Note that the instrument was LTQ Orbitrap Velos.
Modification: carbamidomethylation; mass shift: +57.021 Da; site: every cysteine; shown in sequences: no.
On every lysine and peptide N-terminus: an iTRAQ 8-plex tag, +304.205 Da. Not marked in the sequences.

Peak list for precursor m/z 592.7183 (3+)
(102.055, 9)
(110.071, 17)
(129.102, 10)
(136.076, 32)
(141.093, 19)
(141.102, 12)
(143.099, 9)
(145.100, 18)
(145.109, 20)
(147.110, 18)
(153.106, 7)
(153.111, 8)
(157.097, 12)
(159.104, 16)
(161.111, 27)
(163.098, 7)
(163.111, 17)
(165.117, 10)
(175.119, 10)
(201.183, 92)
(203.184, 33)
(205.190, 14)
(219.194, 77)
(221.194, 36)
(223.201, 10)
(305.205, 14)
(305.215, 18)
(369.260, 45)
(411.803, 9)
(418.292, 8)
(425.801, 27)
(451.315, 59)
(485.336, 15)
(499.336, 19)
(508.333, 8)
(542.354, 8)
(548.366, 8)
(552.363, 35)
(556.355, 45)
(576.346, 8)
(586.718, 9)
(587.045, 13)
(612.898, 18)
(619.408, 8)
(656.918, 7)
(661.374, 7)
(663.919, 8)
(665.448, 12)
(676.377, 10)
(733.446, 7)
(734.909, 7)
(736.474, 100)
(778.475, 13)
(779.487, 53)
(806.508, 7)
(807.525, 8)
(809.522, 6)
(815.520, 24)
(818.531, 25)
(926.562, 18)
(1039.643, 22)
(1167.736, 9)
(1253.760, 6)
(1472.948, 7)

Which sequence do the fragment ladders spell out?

Precursor (3+) at m/z 592.7183: neutral mass 1775.133 Da.

y ions read from the C-terminal end; the starting point is water plus a proton (19.018):
y1 451.315: +432.297 = K(+304.21)
y2 552.363: +101.048 = T
y3 665.448: +113.085 = L/I
y4 779.487: +114.039 = N
y5 926.562: +147.075 = F
y6 1039.643: +113.081 = L/I
MH+ - last y ion: 736.50 = K(+304.21) with the terminal +304.21

The peptide that matches is KLFNLTK, with a calculated mass of 1775.144 Da. The mass differences alone cannot distinguish L from I.

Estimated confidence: very high, 99%
Explained peaks: cleaved tag 305.215, b1(2+) 369.260, b2(2+) 425.801, y1 451.315, b3(2+) 499.336, y2 552.363, b4(2+) 556.355, parent-H2O(3+) 586.718, parent-NH3(3+) 587.045, b5(2+) 612.898, y3 665.448, y4 779.487, y5 926.562, y6 1039.643